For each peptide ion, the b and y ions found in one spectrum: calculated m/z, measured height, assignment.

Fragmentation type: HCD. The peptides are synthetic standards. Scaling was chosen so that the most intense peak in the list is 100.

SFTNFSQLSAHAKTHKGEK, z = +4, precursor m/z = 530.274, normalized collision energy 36
147.1128 72 y1
235.1077 48 b2
333.1768 58 y3
461.2718 29 y4
518.2883 47 y9++
553.8069 23 y10++
597.3229 100 y11++
598.3307 36 y5
653.8649 67 y12++
699.3784 27 y6
717.8942 25 y13++
761.4102 79 y14++
827.4734 31 y7
834.9445 34 y15++
898.5105 46 y8
1035.5695 12 y9
1193.6385 12 y11

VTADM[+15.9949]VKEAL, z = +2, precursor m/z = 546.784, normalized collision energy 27
132.1019 33 y1
201.1234 71 b2
203.1390 19 y2
272.1605 1 b3
332.1816 4 y3
353.6938 3 y6++
387.1874 7 b4
411.2073 5 y7++
445.7180 20 b8++
446.7259 27 y8++
460.2766 25 y4
481.2366 27 b9++
497.2497 40 y9++
534.2228 12 b5
559.3450 15 y5
633.2913 10 b6
706.3804 16 y6
821.4073 37 y7
890.4288 22 b8
892.4445 100 y8
961.4659 28 b9
993.4921 34 y9

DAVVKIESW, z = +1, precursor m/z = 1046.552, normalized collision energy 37
187.0713 49 b2
205.0972 7 y1
286.1397 100 b3
292.1292 9 y2
385.2082 17 b4
626.3872 15 b6
662.3508 7 y5
755.4298 5 b7

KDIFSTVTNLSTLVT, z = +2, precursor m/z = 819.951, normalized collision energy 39
120.0655 19 y1
219.1339 64 y2
244.1292 58 b2
332.2180 1 y3
357.2133 60 b3
396.2185 9 b7++
446.7424 19 b8++
503.7638 14 b9++
504.2816 53 b4
560.3058 29 b10++
591.3137 27 b5
603.8219 3 b11++
654.3457 2 b12++
692.3614 57 b6
760.4219 4 b14++
791.4298 74 b7
848.4724 5 y8
892.4775 40 b8
1006.5204 100 b9
1119.6045 26 b10
1206.6365 4 b11
1307.6842 5 b12
1420.7682 1 b13

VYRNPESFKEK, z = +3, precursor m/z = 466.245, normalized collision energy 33
147.1128 19 y1
263.1390 3 b2
267.1452 7 b4++
276.1554 24 y2
315.6715 7 b5++
319.6790 5 y5++
380.1928 2 b6++
404.2504 22 y3
419.2401 21 b3
432.7267 7 y7++
497.2431 7 b8++
533.2831 100 b4
551.3188 13 y4
567.7988 19 y9++
625.8118 3 b10++
630.3358 1 b5
638.3508 55 y5
649.3304 60 y10++
759.3784 7 b6
767.3934 8 y6
846.4105 4 b7
864.4462 4 y7
978.4891 1 y8
993.4789 2 b8

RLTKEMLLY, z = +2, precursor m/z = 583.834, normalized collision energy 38
182.0812 100 y1
270.1924 3 b2
295.1652 20 y2
314.6925 7 b5++
371.2401 22 b3
380.2127 19 b6++
436.7548 15 b7++
499.3351 14 b4
628.3777 32 b5
759.4182 31 b6
872.5023 43 b7
985.5863 4 b8